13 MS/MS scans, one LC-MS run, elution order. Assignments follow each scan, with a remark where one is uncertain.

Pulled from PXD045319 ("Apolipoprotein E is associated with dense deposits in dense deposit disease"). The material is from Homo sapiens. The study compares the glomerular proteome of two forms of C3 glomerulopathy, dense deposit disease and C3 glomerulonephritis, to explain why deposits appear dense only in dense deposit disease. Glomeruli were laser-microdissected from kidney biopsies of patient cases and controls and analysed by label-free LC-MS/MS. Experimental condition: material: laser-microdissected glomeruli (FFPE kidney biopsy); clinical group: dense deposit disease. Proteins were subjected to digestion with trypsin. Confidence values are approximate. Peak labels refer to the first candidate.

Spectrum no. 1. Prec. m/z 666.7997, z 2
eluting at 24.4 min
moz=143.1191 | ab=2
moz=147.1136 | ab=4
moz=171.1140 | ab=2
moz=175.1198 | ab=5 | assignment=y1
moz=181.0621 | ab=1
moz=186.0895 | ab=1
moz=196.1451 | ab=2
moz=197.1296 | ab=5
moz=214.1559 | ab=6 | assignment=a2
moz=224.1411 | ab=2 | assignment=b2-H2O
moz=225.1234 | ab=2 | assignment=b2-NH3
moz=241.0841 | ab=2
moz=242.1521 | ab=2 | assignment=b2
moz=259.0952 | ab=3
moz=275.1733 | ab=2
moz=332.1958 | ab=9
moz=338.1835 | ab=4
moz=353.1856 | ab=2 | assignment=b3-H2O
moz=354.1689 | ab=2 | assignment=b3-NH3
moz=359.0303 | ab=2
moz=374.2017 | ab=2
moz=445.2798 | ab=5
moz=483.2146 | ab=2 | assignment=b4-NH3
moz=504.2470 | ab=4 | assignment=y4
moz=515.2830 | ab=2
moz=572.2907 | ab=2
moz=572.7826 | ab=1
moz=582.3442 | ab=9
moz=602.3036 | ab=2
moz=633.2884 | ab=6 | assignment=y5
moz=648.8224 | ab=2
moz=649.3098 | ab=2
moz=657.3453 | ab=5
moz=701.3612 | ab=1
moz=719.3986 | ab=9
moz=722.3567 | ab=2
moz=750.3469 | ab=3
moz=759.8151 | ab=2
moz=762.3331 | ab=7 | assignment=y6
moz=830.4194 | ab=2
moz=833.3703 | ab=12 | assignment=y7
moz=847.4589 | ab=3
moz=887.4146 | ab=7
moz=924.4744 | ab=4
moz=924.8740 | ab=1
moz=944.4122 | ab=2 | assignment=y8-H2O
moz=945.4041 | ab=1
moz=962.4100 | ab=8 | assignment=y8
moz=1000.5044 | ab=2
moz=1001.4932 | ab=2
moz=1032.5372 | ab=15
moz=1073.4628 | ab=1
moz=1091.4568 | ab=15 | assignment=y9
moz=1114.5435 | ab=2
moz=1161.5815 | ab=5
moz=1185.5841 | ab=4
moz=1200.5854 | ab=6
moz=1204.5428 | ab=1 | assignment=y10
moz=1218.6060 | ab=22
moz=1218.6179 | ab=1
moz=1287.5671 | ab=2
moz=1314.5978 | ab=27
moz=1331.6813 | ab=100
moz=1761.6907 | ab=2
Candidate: QLEEAEEEAT(fo)R
Confidence: 0.85
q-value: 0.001 | From protein: Myosin-10 (MYH10, P35580) | Species: Homo sapiens | Measured neutral mass: 1331.585 Da

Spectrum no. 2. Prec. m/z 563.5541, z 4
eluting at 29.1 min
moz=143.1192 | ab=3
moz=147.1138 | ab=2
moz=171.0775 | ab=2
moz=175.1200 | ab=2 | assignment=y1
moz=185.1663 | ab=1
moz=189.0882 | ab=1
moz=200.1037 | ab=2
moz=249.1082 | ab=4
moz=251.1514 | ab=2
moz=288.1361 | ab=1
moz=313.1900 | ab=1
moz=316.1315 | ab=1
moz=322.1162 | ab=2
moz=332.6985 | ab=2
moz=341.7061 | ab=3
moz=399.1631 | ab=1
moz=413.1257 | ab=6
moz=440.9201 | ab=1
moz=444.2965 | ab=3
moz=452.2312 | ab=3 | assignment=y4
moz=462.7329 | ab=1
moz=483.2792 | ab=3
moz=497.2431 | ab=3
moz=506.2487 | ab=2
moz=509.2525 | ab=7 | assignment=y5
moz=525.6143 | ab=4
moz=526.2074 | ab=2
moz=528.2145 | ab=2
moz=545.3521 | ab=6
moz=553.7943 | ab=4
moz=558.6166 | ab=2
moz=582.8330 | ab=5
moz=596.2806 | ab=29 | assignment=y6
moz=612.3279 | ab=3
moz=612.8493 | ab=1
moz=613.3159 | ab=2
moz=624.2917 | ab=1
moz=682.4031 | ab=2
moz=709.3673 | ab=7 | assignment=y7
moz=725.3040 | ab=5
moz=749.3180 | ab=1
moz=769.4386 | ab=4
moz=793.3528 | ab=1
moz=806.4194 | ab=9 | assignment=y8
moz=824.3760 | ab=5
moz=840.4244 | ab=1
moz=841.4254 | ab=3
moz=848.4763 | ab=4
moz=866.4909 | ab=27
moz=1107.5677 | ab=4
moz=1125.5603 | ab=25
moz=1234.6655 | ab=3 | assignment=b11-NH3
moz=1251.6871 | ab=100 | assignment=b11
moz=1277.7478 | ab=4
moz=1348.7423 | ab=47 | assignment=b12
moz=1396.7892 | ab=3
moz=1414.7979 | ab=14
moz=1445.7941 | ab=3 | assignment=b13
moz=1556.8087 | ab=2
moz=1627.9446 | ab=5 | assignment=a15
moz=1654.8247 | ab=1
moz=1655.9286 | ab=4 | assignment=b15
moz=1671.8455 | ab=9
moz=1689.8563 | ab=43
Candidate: KREEAP(ox)SLRPAPPPISGGGYR
Confidence: 0.15
Not ruled out: KREEAPSLRP(ox)APPPISGGGYR (0.15)
The fragments leave the site open.
Measured neutral mass: 2250.187 Da

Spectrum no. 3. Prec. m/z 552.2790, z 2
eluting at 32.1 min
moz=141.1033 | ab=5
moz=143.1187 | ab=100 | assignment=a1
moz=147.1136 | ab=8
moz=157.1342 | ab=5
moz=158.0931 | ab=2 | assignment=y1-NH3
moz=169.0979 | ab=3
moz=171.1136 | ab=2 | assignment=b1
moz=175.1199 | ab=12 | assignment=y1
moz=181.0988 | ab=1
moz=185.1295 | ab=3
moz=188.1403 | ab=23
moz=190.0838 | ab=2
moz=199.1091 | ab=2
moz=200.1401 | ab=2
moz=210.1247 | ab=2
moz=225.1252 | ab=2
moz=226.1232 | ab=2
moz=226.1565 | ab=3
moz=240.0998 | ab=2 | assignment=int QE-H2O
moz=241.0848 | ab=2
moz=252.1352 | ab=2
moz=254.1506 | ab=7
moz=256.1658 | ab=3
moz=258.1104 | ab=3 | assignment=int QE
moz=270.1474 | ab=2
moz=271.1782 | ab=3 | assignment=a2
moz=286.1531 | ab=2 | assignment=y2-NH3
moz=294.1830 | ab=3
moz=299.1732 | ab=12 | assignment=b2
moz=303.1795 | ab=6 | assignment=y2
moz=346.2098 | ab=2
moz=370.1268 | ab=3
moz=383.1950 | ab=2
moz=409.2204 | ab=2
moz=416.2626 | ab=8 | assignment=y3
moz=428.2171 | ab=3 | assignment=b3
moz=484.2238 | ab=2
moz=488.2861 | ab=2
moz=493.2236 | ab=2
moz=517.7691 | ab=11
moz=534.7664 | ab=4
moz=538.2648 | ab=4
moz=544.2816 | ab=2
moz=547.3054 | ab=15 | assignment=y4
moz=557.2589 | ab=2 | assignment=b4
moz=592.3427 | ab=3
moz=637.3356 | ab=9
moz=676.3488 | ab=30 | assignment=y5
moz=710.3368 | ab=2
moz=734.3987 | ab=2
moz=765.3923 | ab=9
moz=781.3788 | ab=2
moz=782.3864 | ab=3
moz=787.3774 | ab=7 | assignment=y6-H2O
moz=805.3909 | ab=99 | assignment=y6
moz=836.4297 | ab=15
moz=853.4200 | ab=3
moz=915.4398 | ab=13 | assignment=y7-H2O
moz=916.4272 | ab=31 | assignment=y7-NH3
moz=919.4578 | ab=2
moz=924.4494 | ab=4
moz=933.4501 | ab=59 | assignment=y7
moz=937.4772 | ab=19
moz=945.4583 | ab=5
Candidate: (cam)-LQEEMLQR
Confidence: 0.90
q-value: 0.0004 | From protein: Vimentin (VIM, P08670) | Species: Homo sapiens | Measured neutral mass: 1102.543 Da

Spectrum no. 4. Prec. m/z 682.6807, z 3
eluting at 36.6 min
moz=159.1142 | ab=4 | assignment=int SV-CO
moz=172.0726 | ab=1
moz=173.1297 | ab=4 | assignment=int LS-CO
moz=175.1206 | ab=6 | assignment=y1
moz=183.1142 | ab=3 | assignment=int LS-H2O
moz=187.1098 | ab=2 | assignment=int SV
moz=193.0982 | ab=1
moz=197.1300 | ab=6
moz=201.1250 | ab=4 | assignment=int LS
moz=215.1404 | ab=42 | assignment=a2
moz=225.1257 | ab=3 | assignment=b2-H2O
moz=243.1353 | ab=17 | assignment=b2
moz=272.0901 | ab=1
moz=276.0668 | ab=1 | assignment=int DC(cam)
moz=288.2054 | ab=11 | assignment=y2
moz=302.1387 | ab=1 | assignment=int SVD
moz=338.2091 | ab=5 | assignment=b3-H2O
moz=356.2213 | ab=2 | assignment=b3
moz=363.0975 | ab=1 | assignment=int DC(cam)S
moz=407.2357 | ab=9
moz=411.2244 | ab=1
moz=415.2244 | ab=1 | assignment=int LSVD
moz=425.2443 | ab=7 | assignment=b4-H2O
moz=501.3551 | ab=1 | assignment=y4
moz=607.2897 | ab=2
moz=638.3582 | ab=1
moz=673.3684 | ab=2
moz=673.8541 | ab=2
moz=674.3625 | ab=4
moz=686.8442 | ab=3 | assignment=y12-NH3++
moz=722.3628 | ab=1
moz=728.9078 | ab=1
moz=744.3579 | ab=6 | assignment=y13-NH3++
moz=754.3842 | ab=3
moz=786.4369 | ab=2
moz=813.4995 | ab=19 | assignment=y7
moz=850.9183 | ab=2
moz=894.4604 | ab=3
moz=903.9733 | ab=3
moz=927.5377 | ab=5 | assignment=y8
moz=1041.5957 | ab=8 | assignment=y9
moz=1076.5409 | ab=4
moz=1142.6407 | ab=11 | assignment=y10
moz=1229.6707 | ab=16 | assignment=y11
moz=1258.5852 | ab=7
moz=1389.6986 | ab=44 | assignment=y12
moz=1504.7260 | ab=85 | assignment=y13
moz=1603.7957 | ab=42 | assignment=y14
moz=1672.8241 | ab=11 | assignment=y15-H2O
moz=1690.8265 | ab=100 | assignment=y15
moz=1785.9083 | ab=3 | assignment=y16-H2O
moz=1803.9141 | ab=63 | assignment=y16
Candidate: EILSVDC(cam)STNNPSQAK(me)LR
Confidence: 0.85
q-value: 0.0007 | From protein: Clusterin (CLU, P10909) | Species: Homo sapiens | Measured neutral mass: 2045.020 Da

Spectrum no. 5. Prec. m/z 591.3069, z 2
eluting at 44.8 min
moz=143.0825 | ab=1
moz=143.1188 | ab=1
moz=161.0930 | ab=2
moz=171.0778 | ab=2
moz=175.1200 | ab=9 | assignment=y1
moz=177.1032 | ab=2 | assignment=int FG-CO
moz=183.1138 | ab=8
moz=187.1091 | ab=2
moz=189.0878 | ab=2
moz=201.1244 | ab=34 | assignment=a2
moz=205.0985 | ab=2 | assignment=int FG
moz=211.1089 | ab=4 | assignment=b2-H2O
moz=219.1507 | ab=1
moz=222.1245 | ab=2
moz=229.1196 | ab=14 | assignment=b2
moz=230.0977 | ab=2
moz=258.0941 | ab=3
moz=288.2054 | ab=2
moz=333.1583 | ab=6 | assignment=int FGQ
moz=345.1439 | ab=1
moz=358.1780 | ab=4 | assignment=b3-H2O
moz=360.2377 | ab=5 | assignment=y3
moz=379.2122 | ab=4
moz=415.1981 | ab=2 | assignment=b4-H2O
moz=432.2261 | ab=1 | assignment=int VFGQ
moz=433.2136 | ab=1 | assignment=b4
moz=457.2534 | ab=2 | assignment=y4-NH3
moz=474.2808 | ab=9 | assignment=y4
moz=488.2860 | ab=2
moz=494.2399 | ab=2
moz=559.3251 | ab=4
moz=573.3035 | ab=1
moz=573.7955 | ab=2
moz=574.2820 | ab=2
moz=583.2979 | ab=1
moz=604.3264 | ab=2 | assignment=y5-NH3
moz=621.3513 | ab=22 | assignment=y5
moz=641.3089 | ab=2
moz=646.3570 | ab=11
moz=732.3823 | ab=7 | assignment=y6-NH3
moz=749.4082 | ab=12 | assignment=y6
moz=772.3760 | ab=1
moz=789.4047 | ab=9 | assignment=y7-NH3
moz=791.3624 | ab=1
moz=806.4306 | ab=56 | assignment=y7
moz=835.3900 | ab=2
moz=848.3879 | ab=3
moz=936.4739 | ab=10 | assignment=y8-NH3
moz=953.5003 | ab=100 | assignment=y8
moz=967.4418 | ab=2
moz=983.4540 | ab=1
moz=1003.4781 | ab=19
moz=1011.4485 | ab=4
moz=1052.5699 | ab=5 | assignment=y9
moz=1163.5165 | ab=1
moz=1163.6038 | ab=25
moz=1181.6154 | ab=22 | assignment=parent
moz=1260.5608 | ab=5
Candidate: EVFGQFNGKR
Confidence: 0.99
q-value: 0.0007 | From protein: Complement component C9 (C9, P02748) | Species: Homo sapiens | Measured neutral mass: 1180.599 Da

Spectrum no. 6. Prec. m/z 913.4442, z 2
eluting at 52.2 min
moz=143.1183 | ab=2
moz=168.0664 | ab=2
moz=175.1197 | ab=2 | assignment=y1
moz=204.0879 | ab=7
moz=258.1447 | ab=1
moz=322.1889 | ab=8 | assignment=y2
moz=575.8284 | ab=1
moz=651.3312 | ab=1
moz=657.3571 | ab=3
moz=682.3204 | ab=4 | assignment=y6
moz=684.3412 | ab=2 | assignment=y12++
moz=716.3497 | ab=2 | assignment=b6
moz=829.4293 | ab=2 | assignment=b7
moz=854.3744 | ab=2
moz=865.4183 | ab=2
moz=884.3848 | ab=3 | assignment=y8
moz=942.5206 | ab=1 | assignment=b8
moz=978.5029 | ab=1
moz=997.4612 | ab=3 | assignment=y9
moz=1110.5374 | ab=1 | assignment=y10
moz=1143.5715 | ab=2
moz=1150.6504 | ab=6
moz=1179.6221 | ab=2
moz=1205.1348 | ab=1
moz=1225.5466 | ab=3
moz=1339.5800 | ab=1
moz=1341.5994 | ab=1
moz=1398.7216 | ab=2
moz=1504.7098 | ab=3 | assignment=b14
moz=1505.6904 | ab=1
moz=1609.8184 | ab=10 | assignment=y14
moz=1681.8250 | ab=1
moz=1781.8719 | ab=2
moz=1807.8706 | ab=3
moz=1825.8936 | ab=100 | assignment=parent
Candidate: TDLEK(me)DIISDTSGDFR
Confidence: 0.75
Not ruled out: TDLEKD(me)IISDTSGDFR (0.10)
The fragments leave the site open.
Measured neutral mass: 1824.874 Da

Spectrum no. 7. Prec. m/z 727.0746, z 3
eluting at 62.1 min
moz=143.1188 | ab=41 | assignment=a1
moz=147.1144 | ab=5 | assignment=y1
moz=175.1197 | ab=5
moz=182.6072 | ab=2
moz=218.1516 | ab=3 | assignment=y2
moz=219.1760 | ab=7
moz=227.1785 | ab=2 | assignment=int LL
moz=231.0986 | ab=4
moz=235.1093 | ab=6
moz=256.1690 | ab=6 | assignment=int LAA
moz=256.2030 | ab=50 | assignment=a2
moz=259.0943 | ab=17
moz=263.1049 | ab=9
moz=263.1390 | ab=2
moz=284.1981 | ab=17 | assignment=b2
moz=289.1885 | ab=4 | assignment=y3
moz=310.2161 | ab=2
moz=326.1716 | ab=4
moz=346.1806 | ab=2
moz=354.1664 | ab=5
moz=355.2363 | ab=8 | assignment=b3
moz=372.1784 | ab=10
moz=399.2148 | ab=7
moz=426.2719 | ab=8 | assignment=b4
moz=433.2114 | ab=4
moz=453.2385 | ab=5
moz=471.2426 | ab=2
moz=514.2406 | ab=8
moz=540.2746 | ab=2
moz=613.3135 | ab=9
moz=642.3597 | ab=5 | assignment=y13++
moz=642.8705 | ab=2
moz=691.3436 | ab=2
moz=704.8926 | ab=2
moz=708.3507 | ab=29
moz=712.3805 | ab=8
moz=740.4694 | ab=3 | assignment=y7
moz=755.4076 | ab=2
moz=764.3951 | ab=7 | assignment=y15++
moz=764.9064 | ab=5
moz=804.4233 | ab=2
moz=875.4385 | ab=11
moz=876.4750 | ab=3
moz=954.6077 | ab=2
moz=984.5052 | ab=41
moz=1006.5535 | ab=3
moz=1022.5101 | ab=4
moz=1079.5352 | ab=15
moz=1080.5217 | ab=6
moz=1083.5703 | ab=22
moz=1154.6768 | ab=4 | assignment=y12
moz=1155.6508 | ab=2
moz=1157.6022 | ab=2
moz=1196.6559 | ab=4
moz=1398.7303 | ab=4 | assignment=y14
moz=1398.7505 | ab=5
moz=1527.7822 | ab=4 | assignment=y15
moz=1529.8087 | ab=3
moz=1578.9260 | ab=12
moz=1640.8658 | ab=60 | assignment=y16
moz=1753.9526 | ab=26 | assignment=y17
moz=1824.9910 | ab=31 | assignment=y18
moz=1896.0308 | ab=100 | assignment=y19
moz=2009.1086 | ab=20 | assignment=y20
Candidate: (cam)-LLAALLEDEGGSGRPLLQAAK
Confidence: 0.75
Measured neutral mass: 2178.202 Da

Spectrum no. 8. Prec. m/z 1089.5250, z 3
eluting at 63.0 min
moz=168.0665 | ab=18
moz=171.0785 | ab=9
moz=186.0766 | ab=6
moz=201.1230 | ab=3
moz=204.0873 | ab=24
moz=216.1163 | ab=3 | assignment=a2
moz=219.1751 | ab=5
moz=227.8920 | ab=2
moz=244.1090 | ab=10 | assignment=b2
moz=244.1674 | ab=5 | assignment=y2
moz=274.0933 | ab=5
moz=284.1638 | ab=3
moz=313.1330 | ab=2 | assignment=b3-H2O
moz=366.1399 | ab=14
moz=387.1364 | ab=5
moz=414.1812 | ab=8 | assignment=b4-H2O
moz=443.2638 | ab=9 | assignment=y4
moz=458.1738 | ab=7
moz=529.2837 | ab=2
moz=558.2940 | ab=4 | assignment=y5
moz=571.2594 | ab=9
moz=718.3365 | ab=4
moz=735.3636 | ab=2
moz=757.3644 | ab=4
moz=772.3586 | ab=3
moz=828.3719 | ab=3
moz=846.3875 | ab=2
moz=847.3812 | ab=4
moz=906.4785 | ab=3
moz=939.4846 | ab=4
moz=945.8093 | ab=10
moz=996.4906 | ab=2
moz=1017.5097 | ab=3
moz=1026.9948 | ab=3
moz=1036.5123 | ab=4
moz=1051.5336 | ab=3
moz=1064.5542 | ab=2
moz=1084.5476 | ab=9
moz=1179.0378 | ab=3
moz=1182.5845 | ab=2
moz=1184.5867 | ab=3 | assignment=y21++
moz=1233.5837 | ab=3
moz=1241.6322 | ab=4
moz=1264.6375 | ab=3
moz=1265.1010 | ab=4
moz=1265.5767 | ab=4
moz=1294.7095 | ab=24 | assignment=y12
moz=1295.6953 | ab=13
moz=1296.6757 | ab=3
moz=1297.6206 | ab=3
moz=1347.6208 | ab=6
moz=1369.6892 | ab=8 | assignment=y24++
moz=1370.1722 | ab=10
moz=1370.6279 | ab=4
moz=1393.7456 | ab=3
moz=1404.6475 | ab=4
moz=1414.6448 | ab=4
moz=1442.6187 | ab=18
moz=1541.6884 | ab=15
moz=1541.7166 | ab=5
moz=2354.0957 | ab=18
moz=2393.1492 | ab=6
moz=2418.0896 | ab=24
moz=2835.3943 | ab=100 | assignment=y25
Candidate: GWSTPPIC(cam)SFTK(fo)GEC(cam)HVPILEANVDAQPK
Confidence: 0.35
Measured neutral mass: 3265.553 Da

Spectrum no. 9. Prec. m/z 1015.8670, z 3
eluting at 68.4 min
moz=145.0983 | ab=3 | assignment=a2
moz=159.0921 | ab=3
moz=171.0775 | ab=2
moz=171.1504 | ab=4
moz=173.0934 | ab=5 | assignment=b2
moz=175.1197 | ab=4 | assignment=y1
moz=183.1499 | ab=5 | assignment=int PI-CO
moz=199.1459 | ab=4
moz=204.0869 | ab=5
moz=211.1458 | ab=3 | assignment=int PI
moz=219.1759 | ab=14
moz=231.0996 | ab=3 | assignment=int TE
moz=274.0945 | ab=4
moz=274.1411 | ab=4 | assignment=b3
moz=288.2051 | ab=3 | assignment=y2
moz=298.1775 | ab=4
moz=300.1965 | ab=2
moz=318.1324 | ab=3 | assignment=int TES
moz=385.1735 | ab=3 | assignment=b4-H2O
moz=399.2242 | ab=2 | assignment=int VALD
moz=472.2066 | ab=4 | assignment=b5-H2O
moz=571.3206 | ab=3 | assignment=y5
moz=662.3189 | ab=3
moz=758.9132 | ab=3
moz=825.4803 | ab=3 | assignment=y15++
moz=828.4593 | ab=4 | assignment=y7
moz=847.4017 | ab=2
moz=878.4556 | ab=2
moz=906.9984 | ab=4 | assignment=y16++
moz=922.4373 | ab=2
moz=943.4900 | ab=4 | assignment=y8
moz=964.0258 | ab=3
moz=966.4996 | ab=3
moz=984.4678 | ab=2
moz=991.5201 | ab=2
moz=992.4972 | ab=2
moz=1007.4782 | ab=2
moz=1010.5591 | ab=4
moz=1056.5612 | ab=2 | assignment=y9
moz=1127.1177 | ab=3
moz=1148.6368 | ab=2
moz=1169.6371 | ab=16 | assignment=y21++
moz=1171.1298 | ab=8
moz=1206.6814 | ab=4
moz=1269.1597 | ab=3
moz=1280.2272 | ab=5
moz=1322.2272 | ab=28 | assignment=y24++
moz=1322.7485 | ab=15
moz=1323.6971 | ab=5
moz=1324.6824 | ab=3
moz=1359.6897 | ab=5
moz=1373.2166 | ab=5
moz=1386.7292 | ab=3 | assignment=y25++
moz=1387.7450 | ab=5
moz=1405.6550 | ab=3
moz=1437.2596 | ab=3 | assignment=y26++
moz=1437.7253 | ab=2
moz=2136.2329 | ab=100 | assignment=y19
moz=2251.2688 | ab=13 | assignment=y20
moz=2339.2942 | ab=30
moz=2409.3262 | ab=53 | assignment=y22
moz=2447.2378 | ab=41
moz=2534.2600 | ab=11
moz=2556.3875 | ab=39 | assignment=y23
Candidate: TATESFASDPILYRPVAVALDT(fo)KGPEIR
Confidence: 0.75
Not ruled out: TATESFASDPILYRPVAVALDTK(fo)GPEIR (0.15)
The fragments leave the site open.
From protein: Pyruvate kinase PKM (PKM, P14618) | Species: Homo sapiens | Measured neutral mass: 3044.579 Da

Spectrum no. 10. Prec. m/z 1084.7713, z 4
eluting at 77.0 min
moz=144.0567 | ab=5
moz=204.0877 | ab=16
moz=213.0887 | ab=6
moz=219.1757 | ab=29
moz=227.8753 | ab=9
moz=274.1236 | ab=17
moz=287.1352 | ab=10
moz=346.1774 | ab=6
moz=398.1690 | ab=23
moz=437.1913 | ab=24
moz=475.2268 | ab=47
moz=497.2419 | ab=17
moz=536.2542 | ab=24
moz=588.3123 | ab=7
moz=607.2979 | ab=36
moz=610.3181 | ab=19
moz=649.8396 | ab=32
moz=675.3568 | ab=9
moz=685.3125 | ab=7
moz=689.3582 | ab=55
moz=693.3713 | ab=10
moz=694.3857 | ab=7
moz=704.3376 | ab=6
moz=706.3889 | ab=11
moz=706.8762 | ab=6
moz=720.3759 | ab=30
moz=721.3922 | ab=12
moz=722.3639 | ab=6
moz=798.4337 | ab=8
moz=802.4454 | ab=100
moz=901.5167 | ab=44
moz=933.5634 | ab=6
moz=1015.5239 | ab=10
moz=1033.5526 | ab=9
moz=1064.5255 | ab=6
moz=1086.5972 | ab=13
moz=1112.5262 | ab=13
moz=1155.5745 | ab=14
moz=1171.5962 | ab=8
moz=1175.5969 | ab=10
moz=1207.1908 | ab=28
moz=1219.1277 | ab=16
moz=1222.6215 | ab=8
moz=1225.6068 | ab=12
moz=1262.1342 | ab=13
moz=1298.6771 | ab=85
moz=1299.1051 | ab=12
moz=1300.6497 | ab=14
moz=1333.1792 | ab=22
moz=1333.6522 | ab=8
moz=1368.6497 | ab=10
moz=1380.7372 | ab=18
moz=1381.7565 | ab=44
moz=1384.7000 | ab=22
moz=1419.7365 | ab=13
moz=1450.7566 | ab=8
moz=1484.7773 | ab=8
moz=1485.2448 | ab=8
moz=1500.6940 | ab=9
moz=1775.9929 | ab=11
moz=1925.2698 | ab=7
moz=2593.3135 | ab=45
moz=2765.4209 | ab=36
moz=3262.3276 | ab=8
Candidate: unassigned
Measured neutral mass: 4335.056 Da

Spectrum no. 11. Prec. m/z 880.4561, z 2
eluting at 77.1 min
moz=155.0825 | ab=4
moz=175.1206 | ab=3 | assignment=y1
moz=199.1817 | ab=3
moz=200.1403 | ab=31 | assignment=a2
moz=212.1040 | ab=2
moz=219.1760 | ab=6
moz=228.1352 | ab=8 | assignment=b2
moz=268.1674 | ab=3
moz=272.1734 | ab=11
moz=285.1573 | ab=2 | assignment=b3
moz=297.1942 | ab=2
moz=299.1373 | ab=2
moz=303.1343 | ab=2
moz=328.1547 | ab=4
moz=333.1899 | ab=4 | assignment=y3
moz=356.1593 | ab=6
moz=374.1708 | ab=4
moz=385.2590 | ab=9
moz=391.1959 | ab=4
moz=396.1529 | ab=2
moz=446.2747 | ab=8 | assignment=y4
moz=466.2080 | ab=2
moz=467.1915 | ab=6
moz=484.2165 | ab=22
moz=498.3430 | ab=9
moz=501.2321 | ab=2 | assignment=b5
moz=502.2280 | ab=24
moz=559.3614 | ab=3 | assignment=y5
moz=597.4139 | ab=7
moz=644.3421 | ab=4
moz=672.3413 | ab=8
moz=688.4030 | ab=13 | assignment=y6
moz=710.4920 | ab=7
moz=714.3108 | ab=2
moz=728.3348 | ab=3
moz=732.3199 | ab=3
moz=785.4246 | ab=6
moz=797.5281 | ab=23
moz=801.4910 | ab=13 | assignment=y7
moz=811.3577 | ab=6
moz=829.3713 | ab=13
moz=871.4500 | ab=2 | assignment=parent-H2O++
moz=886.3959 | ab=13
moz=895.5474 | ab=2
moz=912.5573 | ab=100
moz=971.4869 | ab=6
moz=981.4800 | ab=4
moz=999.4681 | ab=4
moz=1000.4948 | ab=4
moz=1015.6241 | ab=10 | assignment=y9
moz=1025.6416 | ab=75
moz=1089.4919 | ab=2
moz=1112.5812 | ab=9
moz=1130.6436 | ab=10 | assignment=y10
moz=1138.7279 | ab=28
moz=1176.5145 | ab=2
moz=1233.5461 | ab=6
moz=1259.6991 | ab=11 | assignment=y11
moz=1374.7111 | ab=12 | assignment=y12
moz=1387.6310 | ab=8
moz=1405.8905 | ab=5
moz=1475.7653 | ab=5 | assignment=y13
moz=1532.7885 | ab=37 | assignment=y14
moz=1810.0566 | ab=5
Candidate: (cam)-GLGTDEDTLIEILASR
Confidence: 0.70
Measured neutral mass: 1758.898 Da

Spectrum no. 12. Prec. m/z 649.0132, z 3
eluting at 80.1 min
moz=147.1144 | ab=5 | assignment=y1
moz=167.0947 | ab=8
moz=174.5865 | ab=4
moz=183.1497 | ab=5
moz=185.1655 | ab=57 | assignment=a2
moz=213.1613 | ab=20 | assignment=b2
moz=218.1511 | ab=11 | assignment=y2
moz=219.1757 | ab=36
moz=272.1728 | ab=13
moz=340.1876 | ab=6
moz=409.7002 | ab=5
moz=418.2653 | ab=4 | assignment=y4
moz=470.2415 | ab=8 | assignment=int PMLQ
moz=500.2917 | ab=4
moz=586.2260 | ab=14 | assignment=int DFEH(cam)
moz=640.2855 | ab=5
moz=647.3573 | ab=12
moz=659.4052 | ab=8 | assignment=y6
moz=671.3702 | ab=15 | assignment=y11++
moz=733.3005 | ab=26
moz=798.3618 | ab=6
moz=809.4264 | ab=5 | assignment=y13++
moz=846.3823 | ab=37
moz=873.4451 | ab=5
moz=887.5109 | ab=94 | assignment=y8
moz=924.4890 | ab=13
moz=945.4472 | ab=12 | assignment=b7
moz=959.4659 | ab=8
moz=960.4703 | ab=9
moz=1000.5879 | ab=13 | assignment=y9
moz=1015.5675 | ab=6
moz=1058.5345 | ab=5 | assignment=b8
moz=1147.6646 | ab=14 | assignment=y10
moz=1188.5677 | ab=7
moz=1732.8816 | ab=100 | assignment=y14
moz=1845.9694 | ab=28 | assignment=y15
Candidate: VLDFEH(cam)FLPMLQTVAK
Confidence: 0.75
Measured neutral mass: 1944.018 Da

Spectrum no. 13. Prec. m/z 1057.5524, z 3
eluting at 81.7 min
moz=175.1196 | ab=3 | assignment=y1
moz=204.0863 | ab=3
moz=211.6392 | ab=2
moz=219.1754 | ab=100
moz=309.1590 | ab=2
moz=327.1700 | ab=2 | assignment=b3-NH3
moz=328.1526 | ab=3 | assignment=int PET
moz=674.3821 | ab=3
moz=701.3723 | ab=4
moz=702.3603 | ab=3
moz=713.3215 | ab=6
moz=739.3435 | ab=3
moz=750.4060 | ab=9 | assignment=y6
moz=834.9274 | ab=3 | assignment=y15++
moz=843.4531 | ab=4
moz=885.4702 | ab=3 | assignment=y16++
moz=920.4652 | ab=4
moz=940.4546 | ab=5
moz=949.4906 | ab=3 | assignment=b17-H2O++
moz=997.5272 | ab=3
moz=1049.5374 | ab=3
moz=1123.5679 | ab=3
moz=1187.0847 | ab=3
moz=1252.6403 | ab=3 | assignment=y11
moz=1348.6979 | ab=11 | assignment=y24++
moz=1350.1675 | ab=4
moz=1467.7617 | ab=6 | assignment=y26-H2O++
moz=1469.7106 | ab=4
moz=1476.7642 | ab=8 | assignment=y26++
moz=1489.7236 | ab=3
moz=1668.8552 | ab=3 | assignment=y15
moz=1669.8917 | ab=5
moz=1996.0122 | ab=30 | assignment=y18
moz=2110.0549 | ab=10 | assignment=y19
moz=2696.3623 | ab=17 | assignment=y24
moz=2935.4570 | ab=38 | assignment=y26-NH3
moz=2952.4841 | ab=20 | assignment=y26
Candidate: SKQQPTQFINPETPGYVGFANLPNQVHR selected as M+3
Confidence: 0.85
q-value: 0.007 | From protein: Septin-2 (SEPTIN2, Q15019) | Species: Homo sapiens | Measured neutral mass: 3169.635 Da (M+3 peak)